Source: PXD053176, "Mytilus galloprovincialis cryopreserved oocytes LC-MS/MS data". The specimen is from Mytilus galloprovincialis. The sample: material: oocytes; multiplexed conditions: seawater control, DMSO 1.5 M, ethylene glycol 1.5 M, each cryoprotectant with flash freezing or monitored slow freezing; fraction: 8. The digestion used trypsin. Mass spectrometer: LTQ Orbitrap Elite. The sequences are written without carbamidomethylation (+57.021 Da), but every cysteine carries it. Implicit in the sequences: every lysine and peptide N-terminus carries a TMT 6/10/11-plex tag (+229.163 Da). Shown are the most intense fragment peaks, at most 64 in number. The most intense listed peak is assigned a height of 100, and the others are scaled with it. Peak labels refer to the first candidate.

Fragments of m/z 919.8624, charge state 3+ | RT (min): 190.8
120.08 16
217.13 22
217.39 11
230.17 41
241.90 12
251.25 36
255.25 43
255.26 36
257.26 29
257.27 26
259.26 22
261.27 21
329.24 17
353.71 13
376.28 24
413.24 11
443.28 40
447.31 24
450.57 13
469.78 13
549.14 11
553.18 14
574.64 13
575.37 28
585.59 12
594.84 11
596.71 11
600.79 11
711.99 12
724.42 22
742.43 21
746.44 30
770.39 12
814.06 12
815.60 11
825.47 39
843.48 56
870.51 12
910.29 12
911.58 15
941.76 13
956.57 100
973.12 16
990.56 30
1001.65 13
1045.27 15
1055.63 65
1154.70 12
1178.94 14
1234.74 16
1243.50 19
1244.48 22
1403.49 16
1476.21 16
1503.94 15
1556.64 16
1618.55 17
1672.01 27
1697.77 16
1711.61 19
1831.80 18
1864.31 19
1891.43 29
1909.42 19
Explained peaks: 376.28: y1, 447.31: y2, 575.37: y3, 746.44: y5, 990.56: y7, 329.24: b1, 443.28: b2, 742.43: b5, 843.48: b6, 956.57: b7, 1055.63: b8, 1154.70: b9, 724.42: b5-H2O, 825.47: b6-H2O, 120.08: F immonium, 230.17: cleaved tag
Plausible peptides: {"VNPTTTLVVISEIGNPFGNQAK": "99%"}
Modifications: only the fixed ones; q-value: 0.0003; Species: Mytilus galloprovincialis